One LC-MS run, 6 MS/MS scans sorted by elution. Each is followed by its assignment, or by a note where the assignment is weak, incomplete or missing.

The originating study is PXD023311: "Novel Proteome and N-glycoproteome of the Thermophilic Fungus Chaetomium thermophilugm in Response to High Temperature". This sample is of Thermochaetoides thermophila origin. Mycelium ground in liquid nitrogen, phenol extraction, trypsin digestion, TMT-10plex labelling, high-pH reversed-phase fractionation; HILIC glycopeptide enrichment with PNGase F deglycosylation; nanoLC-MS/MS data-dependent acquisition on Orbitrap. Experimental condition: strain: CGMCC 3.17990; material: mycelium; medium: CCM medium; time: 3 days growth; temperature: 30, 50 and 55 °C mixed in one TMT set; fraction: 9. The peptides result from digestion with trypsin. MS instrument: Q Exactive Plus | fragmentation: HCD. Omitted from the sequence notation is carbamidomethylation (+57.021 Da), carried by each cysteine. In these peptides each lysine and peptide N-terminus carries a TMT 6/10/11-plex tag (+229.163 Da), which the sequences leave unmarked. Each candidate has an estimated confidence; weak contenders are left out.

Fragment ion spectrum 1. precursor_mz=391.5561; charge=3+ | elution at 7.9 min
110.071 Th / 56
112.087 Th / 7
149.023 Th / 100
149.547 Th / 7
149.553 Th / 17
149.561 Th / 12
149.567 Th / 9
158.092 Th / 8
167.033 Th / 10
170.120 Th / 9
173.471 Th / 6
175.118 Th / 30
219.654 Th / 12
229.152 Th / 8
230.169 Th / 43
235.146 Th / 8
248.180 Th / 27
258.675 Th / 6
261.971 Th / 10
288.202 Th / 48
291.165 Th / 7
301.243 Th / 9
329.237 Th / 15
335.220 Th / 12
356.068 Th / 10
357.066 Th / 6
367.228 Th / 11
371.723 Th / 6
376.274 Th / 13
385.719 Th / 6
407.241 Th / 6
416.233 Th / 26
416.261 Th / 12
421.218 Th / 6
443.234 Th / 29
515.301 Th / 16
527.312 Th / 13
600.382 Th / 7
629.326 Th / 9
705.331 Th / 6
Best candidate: RGTPEDLR, 70%; alternatively other, 30%
Neutral mass: 1171.646 Da
Peak assignments:
imm(R-NH3) 112.087
y1-NH3 158.092
y1 175.118
intact tag 230.169
y2 288.202
b5^2 385.719
b6^2 443.234
b3-NH3 527.312
y5 629.326

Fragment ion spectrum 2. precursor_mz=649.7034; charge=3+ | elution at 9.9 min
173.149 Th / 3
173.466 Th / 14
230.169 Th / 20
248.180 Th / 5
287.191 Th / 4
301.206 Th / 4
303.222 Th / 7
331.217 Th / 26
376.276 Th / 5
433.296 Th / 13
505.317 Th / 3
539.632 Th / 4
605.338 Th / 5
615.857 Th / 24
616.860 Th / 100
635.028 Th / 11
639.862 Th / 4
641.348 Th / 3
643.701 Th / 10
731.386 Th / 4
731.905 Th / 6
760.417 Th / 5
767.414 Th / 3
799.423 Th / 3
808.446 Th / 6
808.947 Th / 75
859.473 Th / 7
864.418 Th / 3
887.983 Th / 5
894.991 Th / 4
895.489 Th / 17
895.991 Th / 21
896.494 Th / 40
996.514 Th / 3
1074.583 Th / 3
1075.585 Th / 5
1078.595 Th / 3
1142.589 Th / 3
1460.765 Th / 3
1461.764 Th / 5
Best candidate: TPGPSGTKEEEK, 90%
Error: -2.3 ppm
Intensity explained: 34%
Bond coverage: 6 of 11
Neutral mass: 1946.088 Da
Peak assignments:
intact tag 230.169
a1 303.222
b1 331.217
y1 376.276
y2 505.317
y11^3 539.632
y7^2 639.862
parent-H2O^3 643.701
y9^2 731.905
y10^2 760.417
y11^2 808.947

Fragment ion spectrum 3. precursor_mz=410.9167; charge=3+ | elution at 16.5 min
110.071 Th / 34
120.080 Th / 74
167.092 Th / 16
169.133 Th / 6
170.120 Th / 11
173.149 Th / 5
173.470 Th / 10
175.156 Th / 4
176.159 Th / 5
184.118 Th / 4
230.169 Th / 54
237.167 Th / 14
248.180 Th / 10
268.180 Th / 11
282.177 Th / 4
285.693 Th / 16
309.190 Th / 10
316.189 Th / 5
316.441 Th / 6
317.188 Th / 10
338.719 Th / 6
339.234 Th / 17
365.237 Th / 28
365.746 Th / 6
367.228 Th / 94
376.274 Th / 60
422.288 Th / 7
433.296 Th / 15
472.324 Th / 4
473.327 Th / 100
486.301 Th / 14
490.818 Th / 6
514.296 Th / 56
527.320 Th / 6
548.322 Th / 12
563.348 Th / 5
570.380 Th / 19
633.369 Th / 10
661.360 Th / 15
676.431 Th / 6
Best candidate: unknown
Neutral mass: 1229.728 Da

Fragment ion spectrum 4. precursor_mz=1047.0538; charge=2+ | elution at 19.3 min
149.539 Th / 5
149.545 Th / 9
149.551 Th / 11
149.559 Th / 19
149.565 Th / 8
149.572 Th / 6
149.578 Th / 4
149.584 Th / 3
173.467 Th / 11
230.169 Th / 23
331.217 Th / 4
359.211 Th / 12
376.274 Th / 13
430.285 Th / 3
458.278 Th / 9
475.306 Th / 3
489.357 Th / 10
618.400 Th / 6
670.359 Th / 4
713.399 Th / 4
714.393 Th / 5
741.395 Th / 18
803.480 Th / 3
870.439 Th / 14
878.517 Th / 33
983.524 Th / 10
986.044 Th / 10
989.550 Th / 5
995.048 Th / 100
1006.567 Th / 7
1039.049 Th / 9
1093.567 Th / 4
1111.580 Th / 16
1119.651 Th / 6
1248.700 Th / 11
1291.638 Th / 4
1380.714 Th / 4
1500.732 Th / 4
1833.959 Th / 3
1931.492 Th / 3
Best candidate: LQQDSLSSSDLGQEK, 60%; alternatively other, 40%
Neutral mass: 2092.093 Da
Peak assignments:
intact tag 230.169
y1 376.274
b4 714.393
y5 803.480
b7-H2O 983.524

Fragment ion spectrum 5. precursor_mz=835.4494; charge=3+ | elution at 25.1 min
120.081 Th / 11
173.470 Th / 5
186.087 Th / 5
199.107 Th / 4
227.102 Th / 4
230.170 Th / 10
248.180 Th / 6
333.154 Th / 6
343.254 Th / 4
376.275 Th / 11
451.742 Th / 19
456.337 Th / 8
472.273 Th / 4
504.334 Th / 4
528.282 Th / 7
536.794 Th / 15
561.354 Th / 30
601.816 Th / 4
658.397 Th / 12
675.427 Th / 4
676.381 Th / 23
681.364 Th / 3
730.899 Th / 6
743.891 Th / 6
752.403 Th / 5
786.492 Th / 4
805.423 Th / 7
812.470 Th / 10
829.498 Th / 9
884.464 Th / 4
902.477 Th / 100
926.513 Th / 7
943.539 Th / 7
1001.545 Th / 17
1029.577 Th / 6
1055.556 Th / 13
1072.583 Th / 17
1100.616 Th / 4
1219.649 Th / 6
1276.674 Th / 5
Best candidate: no peptide assigned
Neutral mass: 2503.326 Da

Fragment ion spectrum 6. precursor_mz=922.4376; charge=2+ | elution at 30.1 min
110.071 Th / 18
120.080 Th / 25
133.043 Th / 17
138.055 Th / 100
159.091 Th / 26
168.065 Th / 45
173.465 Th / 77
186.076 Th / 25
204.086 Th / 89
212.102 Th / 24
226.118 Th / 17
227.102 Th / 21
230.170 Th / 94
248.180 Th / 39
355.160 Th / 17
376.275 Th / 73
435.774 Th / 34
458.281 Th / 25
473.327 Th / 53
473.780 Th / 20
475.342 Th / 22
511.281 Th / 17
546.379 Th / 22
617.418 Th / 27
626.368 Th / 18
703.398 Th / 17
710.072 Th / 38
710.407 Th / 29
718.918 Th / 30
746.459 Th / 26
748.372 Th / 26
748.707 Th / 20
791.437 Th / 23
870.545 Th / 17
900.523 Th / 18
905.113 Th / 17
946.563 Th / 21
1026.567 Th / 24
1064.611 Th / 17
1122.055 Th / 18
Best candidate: no peptide assigned
Neutral mass: 1842.861 Da